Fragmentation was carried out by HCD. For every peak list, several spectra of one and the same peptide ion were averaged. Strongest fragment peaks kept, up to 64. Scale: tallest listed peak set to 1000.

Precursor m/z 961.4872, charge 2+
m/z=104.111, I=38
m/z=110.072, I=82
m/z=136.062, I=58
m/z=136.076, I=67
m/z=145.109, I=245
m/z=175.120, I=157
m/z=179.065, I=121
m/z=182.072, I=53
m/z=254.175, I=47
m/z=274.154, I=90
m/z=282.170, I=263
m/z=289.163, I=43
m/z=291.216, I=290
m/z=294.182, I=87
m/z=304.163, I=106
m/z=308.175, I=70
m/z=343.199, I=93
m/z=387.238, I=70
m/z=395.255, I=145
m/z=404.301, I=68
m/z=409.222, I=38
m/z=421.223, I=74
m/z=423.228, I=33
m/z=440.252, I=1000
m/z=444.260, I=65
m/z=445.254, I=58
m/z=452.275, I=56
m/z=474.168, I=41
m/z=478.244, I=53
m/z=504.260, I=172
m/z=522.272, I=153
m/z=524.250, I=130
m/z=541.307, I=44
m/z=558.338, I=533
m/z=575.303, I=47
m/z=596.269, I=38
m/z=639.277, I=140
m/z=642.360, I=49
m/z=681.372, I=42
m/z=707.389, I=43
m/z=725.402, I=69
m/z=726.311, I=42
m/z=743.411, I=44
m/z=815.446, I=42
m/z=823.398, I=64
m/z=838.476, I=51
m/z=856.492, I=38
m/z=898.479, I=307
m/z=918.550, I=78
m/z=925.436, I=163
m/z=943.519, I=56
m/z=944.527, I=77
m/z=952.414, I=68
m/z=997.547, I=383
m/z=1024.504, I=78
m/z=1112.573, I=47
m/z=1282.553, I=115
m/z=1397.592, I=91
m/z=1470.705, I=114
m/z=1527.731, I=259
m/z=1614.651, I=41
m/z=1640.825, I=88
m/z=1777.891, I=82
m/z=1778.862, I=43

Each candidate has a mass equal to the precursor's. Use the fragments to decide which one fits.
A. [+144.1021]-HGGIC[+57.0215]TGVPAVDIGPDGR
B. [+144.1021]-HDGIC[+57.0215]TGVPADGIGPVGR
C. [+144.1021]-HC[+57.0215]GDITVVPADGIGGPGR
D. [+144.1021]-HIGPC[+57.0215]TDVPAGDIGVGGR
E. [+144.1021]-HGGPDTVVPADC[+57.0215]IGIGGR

Option D: [+144.1021]-HIGPC[+57.0215]TDVPAGDIGVGGR. Matching the b and y ions to the spectrum gives 3 for A, 4 for B, 3 for C, 15 for D and 4 for E.

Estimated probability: 0.99
Matched peaks: {"175.120": "y1 +R", "289.163": "y3 +GG", "445.254": "y5 +GV", "558.338": "y6 +I", "898.479": "y10", "997.547": "y11 +V", "1112.573": "y12 +D", "1470.705": "y15 +PC[+57.0215]T", "1527.731": "y16 +G", "1640.825": "y17 +I", "282.170": "b1 +[+144.1021]-H", "395.255": "b2 +I", "452.275": "b3 +G", "925.436": "b7", "1024.504": "b8 +V", "541.307": "y6-NH3", "254.175": "a1", "474.168": "int PC[+57.0215]TD", "110.072": "Imm-H", "145.109": "whole tag"}